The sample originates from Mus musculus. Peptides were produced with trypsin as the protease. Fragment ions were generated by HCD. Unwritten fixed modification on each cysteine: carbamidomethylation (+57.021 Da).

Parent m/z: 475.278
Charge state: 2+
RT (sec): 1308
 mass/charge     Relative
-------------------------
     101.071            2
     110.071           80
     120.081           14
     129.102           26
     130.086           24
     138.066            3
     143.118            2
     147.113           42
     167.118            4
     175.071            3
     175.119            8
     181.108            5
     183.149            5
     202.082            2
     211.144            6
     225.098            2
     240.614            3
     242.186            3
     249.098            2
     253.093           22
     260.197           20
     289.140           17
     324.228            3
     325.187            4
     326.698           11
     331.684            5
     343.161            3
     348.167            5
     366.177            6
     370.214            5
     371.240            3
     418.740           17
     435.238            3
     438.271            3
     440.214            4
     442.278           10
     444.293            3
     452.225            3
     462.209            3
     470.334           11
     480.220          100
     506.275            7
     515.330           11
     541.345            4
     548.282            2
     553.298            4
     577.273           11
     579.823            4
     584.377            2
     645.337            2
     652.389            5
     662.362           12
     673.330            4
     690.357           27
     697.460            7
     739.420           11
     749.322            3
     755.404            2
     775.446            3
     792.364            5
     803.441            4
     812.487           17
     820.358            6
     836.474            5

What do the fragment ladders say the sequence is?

For the precursor at m/z 475.278 in charge state 2+, the neutral mass is 948.541 Da.

y series from the C-terminal end, starting value H2O + H+ (19.018):
y1 147.113: +128.095 = K
y2 260.197: +113.084 = L/I
y4 470.334: +210.137 = possibly L/I + P (order not shown)
y5 584.377: +114.043 = N
y6 697.460: +113.083 = L/I
y7 812.487: +115.027 = D
From the final y ion to the full peptide (MH+): 137.06 = H

b-ion series, N-terminus onward, starting at 1.007 (a proton):
b2 253.093: +252.086 = possibly D + H (order not shown)
b3 366.177: +113.084 = L/I
b4 480.220: +114.043 = N
b5 577.273: +97.053 = P
b6 690.357: +113.084 = L/I
b7 803.441: +113.084 = L/I
Whole peptide (MH+, less water) minus the last b ion: 128.10 = K

The assignment is HDLNPLIK, and calculation gives its mass as 948.539 Da. The mass differences alone cannot distinguish L from I.

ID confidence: very strong
Matched peaks:
ion	m/z
Imm-H	110.07
y1-H2O	129.10
y1-NH3	130.09
y1	147.11
internal-PL-CO	183.15
internal-PL	211.14
a2	225.10
b4(2+)	240.61
y2-H2O	242.19
b2	253.09
y2	260.20
b5(2+)	289.14
internal-PLI	324.23
internal-LNP	325.19
internal-DLN	343.16
b3-H2O	348.17
b3	366.18
internal-LNPL	438.27
internal-DLNP	440.21
a4	452.23
b4-H2O	462.21
y4	470.33
b4	480.22
b5	577.27
y5	584.38
a6	662.36
b6-NH3	673.33
b6	690.36
y6	697.46
a7	775.45
b7	803.44
y7	812.49